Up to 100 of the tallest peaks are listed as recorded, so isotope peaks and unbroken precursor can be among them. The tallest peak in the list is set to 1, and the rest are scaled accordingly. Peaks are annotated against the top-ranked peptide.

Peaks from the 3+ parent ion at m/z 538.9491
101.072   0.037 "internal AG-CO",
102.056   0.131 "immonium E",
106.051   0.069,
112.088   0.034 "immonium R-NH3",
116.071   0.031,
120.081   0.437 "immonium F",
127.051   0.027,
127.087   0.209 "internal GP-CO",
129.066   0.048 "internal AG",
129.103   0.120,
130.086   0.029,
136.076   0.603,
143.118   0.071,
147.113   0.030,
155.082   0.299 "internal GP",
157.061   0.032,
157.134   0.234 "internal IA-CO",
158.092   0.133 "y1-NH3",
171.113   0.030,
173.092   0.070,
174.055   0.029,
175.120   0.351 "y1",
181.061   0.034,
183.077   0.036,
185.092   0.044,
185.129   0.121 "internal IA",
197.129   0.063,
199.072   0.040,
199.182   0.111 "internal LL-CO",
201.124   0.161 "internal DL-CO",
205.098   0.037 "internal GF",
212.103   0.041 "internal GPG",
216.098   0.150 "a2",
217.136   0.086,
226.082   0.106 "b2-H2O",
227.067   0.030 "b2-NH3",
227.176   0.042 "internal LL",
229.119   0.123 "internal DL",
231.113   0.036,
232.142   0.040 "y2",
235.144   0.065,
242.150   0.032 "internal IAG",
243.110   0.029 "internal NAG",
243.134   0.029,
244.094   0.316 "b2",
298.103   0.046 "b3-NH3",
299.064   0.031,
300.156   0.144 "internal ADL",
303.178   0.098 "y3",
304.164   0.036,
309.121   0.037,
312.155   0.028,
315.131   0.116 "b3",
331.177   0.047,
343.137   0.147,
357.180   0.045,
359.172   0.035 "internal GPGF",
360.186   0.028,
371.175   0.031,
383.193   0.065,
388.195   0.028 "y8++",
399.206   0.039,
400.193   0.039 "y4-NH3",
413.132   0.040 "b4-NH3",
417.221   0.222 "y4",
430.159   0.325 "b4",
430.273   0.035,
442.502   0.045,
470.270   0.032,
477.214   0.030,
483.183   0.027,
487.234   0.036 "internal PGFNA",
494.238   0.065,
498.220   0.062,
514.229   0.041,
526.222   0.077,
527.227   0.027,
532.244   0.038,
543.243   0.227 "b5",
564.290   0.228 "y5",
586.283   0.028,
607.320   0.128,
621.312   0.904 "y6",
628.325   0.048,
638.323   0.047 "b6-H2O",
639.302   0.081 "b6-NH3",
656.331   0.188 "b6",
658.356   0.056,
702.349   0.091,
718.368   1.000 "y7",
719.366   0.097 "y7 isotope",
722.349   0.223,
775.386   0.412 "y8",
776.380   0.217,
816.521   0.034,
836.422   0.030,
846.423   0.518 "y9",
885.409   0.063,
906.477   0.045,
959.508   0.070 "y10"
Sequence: NEADLLIAGPGFNAGR
How sure: 99%
Mods: none
Chemical formula: C70H111N21O23
Protein: Glycine/betaine/sarcosine/D-proline reductase family selenoprotein B (HMPREF9195_00486, A0AA87TFR0)
Residues: 77-92
Neutral mass: 1613.825 Da
Residues the ladder does not order: N1-E2

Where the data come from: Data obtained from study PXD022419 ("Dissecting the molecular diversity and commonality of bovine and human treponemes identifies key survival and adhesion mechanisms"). The sample: organism: Treponema sp. T19; material: cell pellet. The protease here was trypsin. Measurements were performed with Q Exactive as the instrument.